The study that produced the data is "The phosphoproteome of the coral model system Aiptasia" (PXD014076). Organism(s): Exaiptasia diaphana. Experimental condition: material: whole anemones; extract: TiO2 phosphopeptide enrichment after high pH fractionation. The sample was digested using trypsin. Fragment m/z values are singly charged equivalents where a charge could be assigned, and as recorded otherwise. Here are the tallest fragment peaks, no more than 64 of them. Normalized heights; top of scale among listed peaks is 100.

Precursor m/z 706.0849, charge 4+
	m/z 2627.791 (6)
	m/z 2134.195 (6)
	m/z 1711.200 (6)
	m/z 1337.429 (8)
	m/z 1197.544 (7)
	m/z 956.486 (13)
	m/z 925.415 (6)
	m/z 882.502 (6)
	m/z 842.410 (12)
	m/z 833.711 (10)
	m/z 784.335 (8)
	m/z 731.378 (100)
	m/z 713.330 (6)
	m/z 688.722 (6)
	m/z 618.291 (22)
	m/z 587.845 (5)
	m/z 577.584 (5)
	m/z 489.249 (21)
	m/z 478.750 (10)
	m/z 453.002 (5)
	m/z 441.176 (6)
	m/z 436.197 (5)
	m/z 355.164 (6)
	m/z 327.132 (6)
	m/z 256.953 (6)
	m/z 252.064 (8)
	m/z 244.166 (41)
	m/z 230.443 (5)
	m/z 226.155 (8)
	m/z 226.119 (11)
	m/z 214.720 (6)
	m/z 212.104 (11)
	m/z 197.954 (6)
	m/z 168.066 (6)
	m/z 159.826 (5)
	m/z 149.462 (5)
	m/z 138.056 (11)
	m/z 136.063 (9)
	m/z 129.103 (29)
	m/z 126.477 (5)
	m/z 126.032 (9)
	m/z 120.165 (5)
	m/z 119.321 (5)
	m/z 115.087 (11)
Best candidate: INNTDKNNN[Deamidated]GKPNPNDNPQLEMNPK
Assignment confidence: 35%
Other candidates: IN[Deamidated]NTDKNNNGKPNPNDNPQLEMNPK [15%]; INN[Deamidated]TDKNNNGKPNPNDNPQLEMNPK [10%]; INNTDKN[Deamidated]NNGKPNPNDNPQLEMNPK [10%]
Neutral mass: 2820.310 Da
Fragment ions under the best match:
244.17 → y2
489.25 → y4
618.29 → y5
731.38 → y6
956.49 → y8
478.75 → y8²⁺
713.33 → b13²⁺
129.10 → y1-H2O
226.16 → y2-H2O
842.41 → y7-NH3
1197.54 → b11-NH3
212.10 → internal PN
226.12 → internal PQ
327.13 → internal PND
441.18 → internal NPND